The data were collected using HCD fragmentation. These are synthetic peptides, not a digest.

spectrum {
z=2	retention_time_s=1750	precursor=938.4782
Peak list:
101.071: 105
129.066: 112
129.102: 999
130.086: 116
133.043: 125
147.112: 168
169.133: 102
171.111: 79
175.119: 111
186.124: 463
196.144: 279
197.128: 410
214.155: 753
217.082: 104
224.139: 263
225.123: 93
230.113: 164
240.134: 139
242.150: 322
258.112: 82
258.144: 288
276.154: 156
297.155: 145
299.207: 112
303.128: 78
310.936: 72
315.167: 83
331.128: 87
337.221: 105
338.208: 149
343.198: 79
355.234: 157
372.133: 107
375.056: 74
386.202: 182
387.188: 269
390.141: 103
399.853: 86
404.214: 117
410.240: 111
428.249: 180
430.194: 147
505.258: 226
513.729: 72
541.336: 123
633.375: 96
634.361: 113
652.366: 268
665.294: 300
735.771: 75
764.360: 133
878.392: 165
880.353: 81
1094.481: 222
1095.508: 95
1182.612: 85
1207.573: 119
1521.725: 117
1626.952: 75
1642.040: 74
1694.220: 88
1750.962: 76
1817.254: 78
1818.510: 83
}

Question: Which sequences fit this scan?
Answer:
- QLLGKEISENVC[Carbamidomethyl]TQEK (high)

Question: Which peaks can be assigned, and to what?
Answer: 101.071 a1; 129.102 y1-H2O; 130.086 y1-NH3; 133.043 immonium C(cam); 147.112 y1; 171.111 internal LG; 186.124 internal GK; 214.155 a2; 217.082 internal SE; 224.139 b2-H2O; 225.123 b2-NH3; 230.113 internal TQ; 242.150 b2; 258.144 y2-H2O; 276.154 y2; 297.155 internal GKE-H2O; 299.207 internal LGK; 315.167 internal GKE; 337.221 b3-H2O; 338.208 b3-NH3; 355.234 b3; 386.202 y3-H2O; 387.188 y3-NH3; 404.214 y3; 428.249 internal LGKE; 430.194 internal SENV; 505.258 y4; 652.366 b6-NH3; 665.294 y5; 764.360 y6; 878.392 y7; 1094.481 y9; 1207.573 y10; 1521.725 y13

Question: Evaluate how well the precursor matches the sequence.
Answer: The theoretical m/z is 938.4777, which gives an error of +0.6 ppm.